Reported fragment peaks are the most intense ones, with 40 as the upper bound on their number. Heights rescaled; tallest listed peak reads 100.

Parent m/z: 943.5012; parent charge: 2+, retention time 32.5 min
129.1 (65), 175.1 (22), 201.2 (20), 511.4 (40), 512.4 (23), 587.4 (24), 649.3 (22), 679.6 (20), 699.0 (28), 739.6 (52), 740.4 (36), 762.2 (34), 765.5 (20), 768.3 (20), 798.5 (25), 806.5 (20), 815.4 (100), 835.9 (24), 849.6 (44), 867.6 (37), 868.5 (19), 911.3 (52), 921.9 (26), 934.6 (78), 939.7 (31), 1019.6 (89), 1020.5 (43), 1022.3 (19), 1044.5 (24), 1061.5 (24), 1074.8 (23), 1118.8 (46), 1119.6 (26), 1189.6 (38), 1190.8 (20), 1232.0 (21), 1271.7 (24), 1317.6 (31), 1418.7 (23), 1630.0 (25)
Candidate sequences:
#1 KEPLTQAVGLSTQAEGTR: 0.99
Monoisotopic mass: 1884.9905 Da
Error: -1.4 ppm
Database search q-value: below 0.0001
Protein: Nucleoporin NUP188 (NUP188, Q5SRE5)
Residues: 1628-1645
Taxon: Homo sapiens
Precursor neutral mass: 1884.988 Da
Order not shown by the fragments: K1-E2, P3-L4, G9-L10, T12-T17
Fragment assignments: 175.1 y1, 679.6 b6-H2O, 762.2 y7, 768.3 b7, 815.4 y16++, 849.6 y8, 867.6 b8, 868.5 b8 isotope, 934.6 precursor-H2O++, 1019.6 y10, 1020.5 y10 isotope, 1118.8 y11, 1119.6 y11 isotope, 1189.6 y12, 1317.6 y13, 1418.7 y14

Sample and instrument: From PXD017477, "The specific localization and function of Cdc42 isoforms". Sample species: Homo sapiens. Recorded for this sample: strain: HEK; material: cell lysate; extract: GFP-Trap immunoprecipitation, on-bead trypsin/LysC digest; time: 2 days after transfection. Digested with trypsin. How were the spectra acquired? On Orbitrap Fusion, using HCD. Fragment masses are of low resolution, good to about 0.5 m/z.